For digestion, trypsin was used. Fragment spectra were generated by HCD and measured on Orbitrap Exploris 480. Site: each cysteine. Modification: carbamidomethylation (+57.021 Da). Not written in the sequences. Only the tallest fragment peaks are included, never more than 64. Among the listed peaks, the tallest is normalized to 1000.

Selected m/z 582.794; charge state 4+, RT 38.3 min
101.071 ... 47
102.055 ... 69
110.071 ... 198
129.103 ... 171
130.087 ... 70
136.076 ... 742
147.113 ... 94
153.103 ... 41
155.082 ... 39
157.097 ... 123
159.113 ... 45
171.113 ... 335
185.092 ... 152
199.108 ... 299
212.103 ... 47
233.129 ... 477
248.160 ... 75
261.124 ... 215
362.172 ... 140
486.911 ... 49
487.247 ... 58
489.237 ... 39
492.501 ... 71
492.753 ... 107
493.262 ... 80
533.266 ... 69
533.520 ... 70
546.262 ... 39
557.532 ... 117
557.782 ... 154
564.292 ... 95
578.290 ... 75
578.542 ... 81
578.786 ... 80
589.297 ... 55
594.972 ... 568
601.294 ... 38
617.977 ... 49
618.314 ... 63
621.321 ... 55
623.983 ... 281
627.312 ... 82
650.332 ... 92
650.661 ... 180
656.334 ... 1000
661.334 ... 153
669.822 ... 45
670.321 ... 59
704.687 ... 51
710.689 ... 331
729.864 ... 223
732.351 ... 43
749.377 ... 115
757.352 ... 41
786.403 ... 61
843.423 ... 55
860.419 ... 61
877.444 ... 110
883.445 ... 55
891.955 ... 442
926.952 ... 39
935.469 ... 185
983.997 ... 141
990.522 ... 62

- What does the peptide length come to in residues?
  The peptide is 21 residues long.

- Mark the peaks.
  147.113 y1 +K, 248.160 y2 +T, 493.262 y5 +SSA, 621.321 y6 +Q, 749.377 y7 +Q, 877.444 y8 +Q, 990.522 y9 +L, 564.292 y10^2+ +H, 661.334 y12^2+ +GH, 729.864 y13^2+ +H, 486.911 y13^3+, 786.403 y14^2+ +I, 843.423 y15^2+ +N, 891.955 y16^2+ +P, 594.972 y16^3+, 935.469 y17^2+ +S, 623.983 y17^3+, 983.997 y18^2+ +P, 656.334 y18^3+, 492.501 y18^4+, 710.689 y19^3+ +Y, 533.266 y19^4+, 557.532 y20^4+ +P, 199.108 b2 +TP, 362.172 b3 +Y, 546.262 b5 +PS, 757.352 b7 +PN, 601.294 b11^2+, 669.822 b12^2+ +H, 129.103 y1-H2O, 130.087 y1-NH3, 732.351 y7-NH3, 860.419 y8-NH3, 487.247 y9-NH3^2+, 883.445 y16-NH3^2+, 926.952 y17-NH3^2+, 171.113 a2, 578.290 parent-H2O^4+, 578.542 parent-NH3^4+, 157.097 internal PS-CO, 185.092 internal PS, 212.103 internal PN, 233.129 internal PY-CO, 261.124 internal PY, 101.071 Imm-Q, 110.071 Imm-H, 136.076 Imm-Y, 492.753 y18^4+ iso1, 533.520 y19^4+ iso1, 557.782 y20^4+ iso1, 670.321 b12^2+ iso1

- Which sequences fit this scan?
  1. TPYPSPNIHGHHLQQQSSATK, probability 99%